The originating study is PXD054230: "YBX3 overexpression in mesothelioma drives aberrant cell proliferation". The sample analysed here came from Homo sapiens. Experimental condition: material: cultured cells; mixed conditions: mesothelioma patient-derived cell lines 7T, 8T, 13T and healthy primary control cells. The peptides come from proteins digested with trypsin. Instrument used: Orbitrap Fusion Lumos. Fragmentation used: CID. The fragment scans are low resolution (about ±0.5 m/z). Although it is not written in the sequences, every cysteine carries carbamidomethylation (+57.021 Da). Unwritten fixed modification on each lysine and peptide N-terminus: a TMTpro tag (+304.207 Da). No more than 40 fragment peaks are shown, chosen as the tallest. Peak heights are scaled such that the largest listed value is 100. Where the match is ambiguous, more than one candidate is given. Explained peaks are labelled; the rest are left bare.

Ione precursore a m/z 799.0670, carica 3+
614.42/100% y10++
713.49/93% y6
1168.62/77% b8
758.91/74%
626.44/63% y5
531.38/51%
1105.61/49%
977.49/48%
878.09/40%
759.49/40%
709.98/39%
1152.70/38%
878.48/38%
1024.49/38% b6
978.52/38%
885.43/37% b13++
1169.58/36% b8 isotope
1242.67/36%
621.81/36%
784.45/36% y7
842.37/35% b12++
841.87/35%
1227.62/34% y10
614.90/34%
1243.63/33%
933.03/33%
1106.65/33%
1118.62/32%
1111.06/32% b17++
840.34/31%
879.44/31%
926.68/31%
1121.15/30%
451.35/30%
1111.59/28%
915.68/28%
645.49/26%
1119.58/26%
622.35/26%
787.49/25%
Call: MVESCLGSPCWASPQLLR
Chance of being right: 90%
Theoretical neutral mass: 2394.1819 Da | Mass error: -1.1 ppm | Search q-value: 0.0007 | Organism: Homo sapiens